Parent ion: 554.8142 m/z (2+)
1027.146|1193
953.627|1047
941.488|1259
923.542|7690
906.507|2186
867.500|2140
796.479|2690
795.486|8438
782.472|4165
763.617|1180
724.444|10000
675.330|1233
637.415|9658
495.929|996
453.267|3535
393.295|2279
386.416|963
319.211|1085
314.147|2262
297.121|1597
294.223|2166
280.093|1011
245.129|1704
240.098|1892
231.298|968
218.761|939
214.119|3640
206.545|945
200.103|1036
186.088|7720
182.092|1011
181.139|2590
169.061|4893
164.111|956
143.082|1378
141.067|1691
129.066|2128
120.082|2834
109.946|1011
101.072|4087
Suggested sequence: GQQASPFVLR(+6)
ID confidence: confident
Modified residues: a heavy SILAC label on R10 | Monoisotopic mass: 1107.6132 Da | Error: +0.6 ppm | Matched intensity: 70% | Backbone bonds with an ion: 7 of 9 | Species: Homo sapiens | Residues the ladder does not order: G1-Q2, P6-F7
Matched peaks: 101.072 (imm. Q), 120.082 (imm. F), 164.111 (y1-NH3), 169.061 (b2-NH3), 181.139 (y1), 186.088 (b2), 200.103 (internal QA), 245.129 (internal PF), 294.223 (y2), 297.121 (b3-NH3), 314.147 (b3), 319.211 (y5++), 393.295 (y3), 453.267 (y8-H2O++), 637.415 (y5), 724.444 (y6), 795.486 (y7), 906.507 (y8-NH3), 923.542 (y8)

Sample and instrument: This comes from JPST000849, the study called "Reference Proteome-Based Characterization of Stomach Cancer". Sample organism: Homo sapiens. Quantitative proteomic characterization of stomach (gastric) cancer cell lines using a SILAC-labelled reference proteome as an internal standard. Several gastric cancer cell lines (SNU-1, SNU-5, SNU-16, MKN-45, MKN-74) were analysed with replicates and peptide fractionation. Sample conditions: strain: MKN-74; material: cells; health: stomach cancer; fraction: fraction 7. The enzyme used for digestion was trypsin. The fragmentation method was HCD, and the measurements were made on Q Exactive.